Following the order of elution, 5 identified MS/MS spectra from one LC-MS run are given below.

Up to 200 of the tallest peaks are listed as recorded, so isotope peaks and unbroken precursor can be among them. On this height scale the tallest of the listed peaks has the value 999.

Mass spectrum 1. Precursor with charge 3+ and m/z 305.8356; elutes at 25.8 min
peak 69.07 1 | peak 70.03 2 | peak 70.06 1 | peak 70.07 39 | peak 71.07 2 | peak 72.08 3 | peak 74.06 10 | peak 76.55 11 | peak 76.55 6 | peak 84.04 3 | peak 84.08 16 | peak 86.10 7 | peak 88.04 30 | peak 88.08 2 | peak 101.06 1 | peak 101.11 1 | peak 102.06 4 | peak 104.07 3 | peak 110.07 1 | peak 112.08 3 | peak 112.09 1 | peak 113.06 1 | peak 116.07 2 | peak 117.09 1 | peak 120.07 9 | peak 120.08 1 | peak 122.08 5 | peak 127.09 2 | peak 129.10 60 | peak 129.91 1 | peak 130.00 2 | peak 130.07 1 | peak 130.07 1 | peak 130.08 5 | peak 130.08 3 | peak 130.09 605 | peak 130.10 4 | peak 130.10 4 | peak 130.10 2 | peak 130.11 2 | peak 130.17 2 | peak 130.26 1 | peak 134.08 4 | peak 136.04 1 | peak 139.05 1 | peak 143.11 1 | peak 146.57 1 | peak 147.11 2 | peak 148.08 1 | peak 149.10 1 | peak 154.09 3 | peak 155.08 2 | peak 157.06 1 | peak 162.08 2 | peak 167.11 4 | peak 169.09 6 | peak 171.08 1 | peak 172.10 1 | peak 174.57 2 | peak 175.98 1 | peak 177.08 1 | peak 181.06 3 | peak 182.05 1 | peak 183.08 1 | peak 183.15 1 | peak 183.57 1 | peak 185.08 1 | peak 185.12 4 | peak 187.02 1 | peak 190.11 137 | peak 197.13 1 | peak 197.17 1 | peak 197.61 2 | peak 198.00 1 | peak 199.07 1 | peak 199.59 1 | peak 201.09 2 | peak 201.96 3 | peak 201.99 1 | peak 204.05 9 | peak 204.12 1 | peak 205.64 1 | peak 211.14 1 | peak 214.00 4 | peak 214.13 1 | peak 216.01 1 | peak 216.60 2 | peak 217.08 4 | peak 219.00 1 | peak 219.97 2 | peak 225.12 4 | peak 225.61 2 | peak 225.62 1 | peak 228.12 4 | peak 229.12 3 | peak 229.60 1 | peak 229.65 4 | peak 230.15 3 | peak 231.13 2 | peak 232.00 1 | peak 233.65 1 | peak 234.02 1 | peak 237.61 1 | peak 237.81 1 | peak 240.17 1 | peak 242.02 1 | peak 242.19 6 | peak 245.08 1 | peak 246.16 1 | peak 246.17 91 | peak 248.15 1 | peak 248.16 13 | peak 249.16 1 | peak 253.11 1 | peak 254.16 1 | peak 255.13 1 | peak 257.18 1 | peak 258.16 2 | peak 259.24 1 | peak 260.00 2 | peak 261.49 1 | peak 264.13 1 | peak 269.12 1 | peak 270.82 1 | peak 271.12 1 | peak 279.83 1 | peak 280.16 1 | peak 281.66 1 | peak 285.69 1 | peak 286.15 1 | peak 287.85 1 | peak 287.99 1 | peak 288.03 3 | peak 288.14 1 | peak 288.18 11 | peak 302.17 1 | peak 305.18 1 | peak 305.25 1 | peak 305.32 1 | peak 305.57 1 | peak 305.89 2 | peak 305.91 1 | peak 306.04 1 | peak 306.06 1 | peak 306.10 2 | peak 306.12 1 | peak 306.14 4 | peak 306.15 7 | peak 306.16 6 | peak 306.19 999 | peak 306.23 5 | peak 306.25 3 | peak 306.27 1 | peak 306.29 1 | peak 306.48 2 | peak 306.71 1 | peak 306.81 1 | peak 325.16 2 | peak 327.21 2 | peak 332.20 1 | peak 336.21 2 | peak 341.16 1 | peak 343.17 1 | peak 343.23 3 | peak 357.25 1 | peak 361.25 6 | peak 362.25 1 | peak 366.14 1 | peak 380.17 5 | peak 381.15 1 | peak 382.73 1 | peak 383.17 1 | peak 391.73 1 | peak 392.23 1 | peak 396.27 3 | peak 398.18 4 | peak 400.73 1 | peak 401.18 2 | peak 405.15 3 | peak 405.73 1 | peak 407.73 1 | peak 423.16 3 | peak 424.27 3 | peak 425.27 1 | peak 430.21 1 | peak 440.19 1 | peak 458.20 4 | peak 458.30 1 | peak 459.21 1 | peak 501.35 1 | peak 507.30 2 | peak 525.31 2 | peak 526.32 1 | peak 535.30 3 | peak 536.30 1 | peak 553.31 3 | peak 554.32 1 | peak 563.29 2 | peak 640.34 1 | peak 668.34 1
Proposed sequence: DERGPIKT (high, 90%)
Fragment assignments:
- y1, 120.07
- y2, 248.16
- y3, 361.25
- y4, 458.30
- y4²⁺, 229.65
- y5²⁺, 258.16
- y6²⁺, 336.21
- y7²⁺, 400.73
- b2, 245.08
- b3, 401.18
- b3²⁺, 201.09
- b4, 458.20
- b4²⁺, 229.60
- b6, 668.34
- y1-H2O, 102.06
- y2-H2O, 230.15
- y2-NH3, 231.13
- y2-NH3²⁺, 116.07
- y3-H2O, 343.23
- y6-H2O²⁺, 327.21
- y7-H2O²⁺, 391.73
- y7-NH3²⁺, 392.23
- b3-H2O, 383.17
- b4-H2O, 440.19
- b5-H2O²⁺, 269.12
- a1, 88.04
- a2, 217.08
- a4, 430.21
- a6, 640.34
- imm P, 70.07
- imm T, 74.06
- imm E-H2O, 84.04
- imm K-NH3, 84.08
- imm L/I, 86.10
- imm K, 101.11
- imm R-NH3, 112.09
- imm P isotope, 71.07
- y2 isotope, 249.16
- y3 isotope, 362.25
- b4 isotope, 459.21

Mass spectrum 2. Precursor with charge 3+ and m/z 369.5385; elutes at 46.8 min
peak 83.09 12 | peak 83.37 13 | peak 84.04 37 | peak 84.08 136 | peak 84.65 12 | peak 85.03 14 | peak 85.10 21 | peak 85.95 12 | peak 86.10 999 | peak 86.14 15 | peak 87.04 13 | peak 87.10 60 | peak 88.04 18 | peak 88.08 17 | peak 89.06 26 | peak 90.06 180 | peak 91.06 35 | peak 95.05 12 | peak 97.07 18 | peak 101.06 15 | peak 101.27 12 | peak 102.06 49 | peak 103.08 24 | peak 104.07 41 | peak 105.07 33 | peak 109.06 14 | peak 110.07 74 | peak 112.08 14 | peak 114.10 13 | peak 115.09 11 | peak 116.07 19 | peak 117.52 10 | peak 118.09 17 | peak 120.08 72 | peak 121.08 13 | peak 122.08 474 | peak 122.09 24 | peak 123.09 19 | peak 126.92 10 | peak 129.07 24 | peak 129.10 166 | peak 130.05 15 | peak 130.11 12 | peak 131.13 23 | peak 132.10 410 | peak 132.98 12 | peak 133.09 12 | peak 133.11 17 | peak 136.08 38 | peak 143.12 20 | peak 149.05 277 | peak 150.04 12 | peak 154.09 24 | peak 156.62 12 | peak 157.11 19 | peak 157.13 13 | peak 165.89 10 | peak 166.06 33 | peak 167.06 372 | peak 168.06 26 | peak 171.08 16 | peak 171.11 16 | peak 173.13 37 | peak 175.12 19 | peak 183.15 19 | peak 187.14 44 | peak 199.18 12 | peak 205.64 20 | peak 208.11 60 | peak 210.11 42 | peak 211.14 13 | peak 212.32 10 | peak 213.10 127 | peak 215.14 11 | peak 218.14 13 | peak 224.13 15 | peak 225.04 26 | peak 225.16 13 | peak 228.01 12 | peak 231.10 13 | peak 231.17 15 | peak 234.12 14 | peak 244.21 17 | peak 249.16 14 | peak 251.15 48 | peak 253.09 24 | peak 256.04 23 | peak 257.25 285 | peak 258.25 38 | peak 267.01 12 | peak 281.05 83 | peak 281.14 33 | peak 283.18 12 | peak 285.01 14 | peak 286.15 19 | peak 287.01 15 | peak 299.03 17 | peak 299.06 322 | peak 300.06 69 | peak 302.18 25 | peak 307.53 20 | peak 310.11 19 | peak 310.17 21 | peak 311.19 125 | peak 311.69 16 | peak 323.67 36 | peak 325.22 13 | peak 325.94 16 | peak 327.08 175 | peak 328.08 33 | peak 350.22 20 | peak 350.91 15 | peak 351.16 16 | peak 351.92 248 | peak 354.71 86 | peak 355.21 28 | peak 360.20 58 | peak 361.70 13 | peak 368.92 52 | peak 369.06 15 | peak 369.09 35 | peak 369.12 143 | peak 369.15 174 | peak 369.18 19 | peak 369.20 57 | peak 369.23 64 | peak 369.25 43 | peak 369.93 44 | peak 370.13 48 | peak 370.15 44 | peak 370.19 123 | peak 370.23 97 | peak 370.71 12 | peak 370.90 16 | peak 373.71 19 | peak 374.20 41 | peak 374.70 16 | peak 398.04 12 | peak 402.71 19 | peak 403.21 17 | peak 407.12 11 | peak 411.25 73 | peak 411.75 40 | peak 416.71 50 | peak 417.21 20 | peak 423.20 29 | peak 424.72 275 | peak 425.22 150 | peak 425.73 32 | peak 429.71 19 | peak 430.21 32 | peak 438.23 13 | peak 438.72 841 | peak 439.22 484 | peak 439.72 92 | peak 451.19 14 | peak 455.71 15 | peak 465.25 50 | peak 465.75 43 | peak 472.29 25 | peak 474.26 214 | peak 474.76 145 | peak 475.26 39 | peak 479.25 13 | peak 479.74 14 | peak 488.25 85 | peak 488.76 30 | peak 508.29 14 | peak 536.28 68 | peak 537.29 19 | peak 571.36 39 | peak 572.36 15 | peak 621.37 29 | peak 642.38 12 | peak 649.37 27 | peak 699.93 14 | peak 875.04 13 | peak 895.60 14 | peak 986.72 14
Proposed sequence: REFGRTEVI (very high, 98%)
Fragment assignments:
- y1, 132.10
- y2, 231.17
- b2, 286.15
- b5²⁺, 323.67
- b6²⁺, 374.20
- b7²⁺, 438.72
- b8²⁺, 488.25
- b3-H2O²⁺, 208.11
- b7-H2O²⁺, 429.71
- b7-NH3²⁺, 430.21
- b8-H2O²⁺, 479.25
- b8-NH3²⁺, 479.74
- imm E-H2O, 84.04
- imm L/I, 86.10
- imm E, 102.06
- imm F, 120.08
- imm L/I isotope, 87.10
- imm F isotope, 121.08
- y1 isotope, 133.11
- b6²⁺ isotope, 374.70
- b7²⁺ isotope, 439.22
- b7²⁺ 2nd isotope, 439.72
- b8²⁺ isotope, 488.76

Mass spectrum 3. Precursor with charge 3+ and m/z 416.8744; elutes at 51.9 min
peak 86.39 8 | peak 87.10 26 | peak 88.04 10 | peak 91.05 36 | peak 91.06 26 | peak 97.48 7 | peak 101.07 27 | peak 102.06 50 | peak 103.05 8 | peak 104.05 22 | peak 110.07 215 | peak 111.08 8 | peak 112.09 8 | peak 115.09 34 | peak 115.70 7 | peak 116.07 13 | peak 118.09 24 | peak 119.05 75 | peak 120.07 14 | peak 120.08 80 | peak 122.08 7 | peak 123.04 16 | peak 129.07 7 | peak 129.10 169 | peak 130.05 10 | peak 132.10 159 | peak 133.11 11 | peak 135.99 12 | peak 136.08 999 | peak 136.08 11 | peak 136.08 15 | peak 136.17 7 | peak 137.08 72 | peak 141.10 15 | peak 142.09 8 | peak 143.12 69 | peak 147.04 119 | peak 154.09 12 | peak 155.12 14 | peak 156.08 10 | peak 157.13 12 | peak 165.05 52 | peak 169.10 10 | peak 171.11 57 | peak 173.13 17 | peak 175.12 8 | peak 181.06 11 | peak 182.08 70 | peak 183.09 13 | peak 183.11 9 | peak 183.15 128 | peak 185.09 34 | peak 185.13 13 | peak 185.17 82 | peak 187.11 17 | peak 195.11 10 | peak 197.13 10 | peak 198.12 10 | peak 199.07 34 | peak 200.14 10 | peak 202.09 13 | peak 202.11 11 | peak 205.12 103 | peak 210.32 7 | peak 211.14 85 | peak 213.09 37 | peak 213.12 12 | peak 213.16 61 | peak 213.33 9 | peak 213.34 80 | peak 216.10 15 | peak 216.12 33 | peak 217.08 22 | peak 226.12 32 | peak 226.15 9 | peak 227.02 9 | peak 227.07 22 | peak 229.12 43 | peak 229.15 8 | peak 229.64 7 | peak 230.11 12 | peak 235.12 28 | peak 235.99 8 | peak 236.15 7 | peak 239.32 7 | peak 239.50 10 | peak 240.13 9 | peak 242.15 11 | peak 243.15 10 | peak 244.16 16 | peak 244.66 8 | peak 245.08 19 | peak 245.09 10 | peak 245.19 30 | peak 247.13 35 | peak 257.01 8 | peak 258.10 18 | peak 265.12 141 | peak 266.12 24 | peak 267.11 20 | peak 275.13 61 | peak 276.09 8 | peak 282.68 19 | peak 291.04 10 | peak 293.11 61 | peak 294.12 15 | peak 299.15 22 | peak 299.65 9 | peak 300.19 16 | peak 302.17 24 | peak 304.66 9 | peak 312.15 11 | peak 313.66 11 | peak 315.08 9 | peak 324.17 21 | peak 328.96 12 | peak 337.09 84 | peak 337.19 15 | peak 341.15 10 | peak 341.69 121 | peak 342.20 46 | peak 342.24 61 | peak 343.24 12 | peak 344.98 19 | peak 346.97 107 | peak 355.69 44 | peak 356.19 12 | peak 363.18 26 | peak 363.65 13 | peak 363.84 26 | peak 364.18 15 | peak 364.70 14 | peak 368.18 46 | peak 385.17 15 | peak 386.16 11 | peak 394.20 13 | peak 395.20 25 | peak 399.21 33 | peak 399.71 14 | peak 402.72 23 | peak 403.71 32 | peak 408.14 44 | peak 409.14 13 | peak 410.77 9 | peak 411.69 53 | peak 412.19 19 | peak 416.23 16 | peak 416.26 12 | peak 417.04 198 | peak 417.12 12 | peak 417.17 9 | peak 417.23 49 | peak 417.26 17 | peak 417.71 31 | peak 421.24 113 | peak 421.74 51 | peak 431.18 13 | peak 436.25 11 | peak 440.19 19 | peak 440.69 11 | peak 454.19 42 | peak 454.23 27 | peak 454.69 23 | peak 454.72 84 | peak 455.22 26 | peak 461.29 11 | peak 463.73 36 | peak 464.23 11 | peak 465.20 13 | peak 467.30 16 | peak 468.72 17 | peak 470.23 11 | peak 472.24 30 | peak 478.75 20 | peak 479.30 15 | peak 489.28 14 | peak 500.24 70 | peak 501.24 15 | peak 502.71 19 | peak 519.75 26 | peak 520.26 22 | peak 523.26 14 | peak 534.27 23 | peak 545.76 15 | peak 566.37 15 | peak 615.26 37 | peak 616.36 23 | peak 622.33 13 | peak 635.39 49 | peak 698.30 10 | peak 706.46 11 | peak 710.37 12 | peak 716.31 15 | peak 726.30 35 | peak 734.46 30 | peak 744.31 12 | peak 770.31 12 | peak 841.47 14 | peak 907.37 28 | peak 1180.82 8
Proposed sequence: YEDPQHHPLL (very high, 99%)
Fragment assignments:
- y1, 132.10
- y2, 245.19
- y3, 342.24
- y4, 479.30
- y5, 616.36
- y7, 841.47
- y7²⁺, 421.24
- y8²⁺, 478.75
- b2, 293.11
- b3, 408.14
- b6, 770.31
- b7, 907.37
- b7²⁺, 454.19
- b8²⁺, 502.71
- y4-H2O, 461.29
- y9-H2O²⁺, 534.27
- a2, 265.12
- internal-DPQ, 341.15
- internal-PQH, 363.18
- internal-PQHH, 500.24
- internal-PQHHPL, 710.37
- imm D, 88.04
- imm Q, 101.07
- imm E, 102.06
- imm H, 110.07
- imm Y, 136.08
- imm H isotope, 111.08
- y1 isotope, 133.11
- a2 isotope, 266.12
- b2 isotope, 294.12
- y3 isotope, 343.24
- b3 isotope, 409.14
- y7²⁺ isotope, 421.74
- b7²⁺ isotope, 454.69
- internal-PQHH isotope, 501.24

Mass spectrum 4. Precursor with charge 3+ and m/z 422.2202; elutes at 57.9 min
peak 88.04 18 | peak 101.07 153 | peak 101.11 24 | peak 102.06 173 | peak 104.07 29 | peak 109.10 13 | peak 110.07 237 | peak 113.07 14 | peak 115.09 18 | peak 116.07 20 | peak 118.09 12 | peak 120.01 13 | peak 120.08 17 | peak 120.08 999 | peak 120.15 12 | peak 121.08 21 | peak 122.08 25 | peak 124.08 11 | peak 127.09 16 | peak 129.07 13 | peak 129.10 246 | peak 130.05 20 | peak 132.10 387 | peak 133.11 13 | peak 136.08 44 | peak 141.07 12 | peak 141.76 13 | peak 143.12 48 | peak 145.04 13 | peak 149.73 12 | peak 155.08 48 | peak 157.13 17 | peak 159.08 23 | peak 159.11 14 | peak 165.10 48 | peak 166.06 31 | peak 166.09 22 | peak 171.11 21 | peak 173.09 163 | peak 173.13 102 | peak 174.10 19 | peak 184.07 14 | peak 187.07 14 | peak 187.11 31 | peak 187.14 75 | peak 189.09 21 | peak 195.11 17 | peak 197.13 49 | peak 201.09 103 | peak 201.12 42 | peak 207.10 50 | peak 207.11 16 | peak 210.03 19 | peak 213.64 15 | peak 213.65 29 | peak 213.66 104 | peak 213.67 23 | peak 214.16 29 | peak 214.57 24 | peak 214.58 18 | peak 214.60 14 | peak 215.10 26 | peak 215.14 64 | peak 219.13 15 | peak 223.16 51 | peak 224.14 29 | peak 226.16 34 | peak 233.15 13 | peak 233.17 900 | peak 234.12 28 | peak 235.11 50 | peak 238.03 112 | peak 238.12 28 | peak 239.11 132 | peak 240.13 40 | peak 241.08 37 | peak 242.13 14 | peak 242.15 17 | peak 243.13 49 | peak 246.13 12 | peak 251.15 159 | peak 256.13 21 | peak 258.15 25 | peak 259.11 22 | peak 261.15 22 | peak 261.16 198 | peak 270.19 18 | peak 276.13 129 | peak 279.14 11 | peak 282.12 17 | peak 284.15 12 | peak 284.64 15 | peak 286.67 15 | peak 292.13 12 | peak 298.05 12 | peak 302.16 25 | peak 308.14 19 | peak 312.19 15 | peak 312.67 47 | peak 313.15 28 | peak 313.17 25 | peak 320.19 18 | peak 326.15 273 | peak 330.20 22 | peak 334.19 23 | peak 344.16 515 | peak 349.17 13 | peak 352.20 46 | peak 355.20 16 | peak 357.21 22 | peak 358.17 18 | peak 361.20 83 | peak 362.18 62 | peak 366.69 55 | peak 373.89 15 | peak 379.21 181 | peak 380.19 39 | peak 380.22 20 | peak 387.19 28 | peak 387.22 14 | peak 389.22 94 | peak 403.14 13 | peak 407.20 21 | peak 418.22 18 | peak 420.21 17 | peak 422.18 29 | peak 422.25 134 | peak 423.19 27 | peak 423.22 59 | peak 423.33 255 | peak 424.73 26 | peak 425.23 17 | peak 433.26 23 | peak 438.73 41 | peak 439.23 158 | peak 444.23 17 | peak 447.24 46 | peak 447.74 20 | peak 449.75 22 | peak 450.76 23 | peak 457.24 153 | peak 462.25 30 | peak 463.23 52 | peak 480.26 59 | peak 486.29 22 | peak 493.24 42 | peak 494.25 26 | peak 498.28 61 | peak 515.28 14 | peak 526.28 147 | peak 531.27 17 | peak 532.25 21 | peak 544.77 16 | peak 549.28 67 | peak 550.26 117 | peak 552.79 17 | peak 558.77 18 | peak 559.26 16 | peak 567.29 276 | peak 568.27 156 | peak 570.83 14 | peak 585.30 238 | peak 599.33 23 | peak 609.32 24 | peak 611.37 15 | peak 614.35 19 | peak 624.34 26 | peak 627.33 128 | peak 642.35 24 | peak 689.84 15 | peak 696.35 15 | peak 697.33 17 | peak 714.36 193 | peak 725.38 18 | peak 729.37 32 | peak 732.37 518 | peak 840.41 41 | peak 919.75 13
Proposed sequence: KEEKVDFQEL (very high, 99%)
Fragment assignments:
- y1, 132.10
- y2, 261.15
- b2, 258.15
- b3, 387.19
- b4, 515.28
- b5, 614.35
- b6, 729.37
- b7²⁺, 438.73
- y2-H2O, 243.13
- b2-H2O, 240.13
- a1, 101.11
- internal-EKV, 357.21
- imm D, 88.04
- imm Q, 101.07
- imm E, 102.06
- imm F, 120.08
- imm F isotope, 121.08
- y1 isotope, 133.11

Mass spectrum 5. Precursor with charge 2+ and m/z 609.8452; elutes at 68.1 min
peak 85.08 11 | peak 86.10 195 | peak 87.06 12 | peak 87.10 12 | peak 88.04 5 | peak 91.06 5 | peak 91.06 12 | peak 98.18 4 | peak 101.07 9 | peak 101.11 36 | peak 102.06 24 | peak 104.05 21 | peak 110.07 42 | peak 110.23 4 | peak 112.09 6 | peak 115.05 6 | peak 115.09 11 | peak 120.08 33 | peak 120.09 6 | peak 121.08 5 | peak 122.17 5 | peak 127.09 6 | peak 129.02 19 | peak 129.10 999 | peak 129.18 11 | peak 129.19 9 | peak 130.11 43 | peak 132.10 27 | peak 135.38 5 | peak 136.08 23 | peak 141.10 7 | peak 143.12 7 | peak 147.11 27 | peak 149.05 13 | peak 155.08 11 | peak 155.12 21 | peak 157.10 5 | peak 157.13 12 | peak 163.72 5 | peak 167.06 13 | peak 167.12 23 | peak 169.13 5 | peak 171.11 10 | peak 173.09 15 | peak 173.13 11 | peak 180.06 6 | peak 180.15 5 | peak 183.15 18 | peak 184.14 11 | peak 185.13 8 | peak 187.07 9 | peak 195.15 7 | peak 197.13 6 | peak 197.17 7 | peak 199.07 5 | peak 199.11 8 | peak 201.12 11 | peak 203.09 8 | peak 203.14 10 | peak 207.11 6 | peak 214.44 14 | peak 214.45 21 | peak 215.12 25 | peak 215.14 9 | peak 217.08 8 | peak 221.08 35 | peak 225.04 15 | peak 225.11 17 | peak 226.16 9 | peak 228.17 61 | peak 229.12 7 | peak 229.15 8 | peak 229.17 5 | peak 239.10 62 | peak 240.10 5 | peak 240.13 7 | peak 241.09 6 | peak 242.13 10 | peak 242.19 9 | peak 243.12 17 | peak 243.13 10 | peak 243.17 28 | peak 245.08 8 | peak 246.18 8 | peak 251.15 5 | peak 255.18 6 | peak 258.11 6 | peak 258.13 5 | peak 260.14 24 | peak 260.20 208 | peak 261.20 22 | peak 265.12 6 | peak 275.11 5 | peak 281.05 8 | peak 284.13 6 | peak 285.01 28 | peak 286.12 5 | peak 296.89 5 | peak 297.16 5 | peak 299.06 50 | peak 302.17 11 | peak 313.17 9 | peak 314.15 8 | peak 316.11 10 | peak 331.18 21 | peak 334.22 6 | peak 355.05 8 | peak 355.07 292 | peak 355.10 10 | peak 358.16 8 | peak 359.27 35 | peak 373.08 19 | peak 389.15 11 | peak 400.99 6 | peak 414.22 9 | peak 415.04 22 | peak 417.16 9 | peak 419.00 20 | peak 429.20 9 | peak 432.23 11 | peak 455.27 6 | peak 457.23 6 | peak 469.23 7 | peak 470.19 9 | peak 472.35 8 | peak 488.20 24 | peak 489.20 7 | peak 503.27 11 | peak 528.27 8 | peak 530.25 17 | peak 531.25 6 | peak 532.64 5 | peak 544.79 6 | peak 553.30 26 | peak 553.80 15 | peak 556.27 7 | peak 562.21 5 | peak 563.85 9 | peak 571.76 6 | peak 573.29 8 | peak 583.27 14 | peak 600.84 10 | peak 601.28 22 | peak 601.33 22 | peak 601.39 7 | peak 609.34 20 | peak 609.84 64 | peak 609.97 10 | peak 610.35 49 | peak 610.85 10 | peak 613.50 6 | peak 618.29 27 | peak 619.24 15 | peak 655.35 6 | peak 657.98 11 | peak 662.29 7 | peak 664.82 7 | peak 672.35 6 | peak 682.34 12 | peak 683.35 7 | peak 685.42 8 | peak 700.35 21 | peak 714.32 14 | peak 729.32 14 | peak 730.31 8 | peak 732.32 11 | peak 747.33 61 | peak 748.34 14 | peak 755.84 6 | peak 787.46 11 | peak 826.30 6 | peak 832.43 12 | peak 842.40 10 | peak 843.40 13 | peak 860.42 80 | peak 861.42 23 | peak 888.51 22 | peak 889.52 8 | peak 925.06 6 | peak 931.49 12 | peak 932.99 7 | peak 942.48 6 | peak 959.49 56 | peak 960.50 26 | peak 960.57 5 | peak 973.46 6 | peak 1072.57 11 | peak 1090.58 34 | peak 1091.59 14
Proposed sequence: KMATADEIVKL (very high, 99%)
Fragment assignments:
- y1, 132.10
- y2, 260.20
- y3, 359.27
- y4, 472.35
- y5, 601.39
- y7, 787.46
- y8, 888.51
- y10, 1090.58
- b2, 260.14
- b3, 331.18
- b4, 432.23
- b5, 503.27
- b6, 618.29
- b7, 747.33
- b8, 860.42
- b9, 959.49
- y2-H2O, 242.19
- y2-NH3, 243.17
- y10-H2O, 1072.57
- b2-H2O, 242.13
- b2-NH3, 243.12
- b3-H2O, 313.17
- b3-NH3, 314.15
- b4-H2O, 414.22
- b5-H2O²⁺, 243.13
- b7-H2O, 729.32
- b7-NH3, 730.31
- b8-H2O, 842.40
- b8-NH3, 843.40
- a1, 101.11
- a8, 832.43
- a9, 931.49
- precursor-H2O²⁺, 600.84
- precursor-NH3²⁺, 601.33
- precursor²⁺, 609.84
- internal-ADE, 316.11
- internal-DEI, 358.16
- internal-TADE, 417.16
- internal-ADEI, 429.20
- internal-DEIV, 457.23
- imm L/I, 86.10
- imm D, 88.04
- imm E, 102.06
- imm M, 104.05
- imm L/I isotope, 87.10
- y2 isotope, 261.20
- precursor²⁺ isotope, 610.35
- precursor²⁺ 2nd isotope, 610.85
- b7 isotope, 748.34
- b8 isotope, 861.42
- y8 isotope, 889.52
- b9 isotope, 960.50
- y10 isotope, 1091.59

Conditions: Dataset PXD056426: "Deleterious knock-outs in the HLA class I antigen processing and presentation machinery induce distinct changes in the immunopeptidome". Species: Homo sapiens. HLA-I complexes immunoprecipitated with cross-linked W6/32 antibody from 10^8 cells, C18 desalting, iRT spike-in; Easy-nLC 1200 with 450 mm C18 column, 120 min gradient, Q Exactive HF-X, DDA Top20 and DIA. The sample: strain: HAP1; material: cultured cells; extract: HLA class I immunopeptides (W6/32 immunoprecipitation). The analysis was done without digesting the sample with a protease. The data were collected using HCD fragmentation.